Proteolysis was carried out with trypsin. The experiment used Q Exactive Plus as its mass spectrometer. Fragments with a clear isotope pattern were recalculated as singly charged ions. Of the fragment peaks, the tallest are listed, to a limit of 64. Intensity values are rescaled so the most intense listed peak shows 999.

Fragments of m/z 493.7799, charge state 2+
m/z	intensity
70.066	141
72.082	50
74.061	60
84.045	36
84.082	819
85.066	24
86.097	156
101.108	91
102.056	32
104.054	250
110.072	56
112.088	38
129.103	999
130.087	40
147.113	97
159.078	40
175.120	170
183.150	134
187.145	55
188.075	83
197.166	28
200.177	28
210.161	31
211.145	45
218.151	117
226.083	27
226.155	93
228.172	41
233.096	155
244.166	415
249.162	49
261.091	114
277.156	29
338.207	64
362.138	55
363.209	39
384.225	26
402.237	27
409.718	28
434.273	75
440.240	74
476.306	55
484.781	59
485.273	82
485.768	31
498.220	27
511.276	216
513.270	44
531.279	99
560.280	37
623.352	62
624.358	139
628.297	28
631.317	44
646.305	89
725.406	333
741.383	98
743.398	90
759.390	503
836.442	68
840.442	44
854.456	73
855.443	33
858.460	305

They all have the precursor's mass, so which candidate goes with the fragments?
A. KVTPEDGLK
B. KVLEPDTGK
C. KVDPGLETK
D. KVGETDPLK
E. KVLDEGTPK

E - KVLDEGTPK.

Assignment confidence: firm
Labelled peaks:
147.113  y1
244.166  y2
402.237  y4
531.279  y5
646.305  y6
759.390  y7
858.460  y8
228.172  b2
743.398  b7
840.442  b8
129.103  y1-H2O
130.087  y1-NH3
226.155  y2-H2O
384.225  y4-H2O
513.270  y5-H2O
628.297  y6-H2O
741.383  y7-H2O
210.161  b2-H2O
211.145  b2-NH3
101.108  a1
200.177  a2
484.781  prec-H2O 2+
485.273  prec-NH3 2+
70.066  immonium P
72.082  immonium V
74.061  immonium T
84.045  immonium E-H2O
84.082  immonium K-NH3
86.097  immonium L/I
102.056  immonium E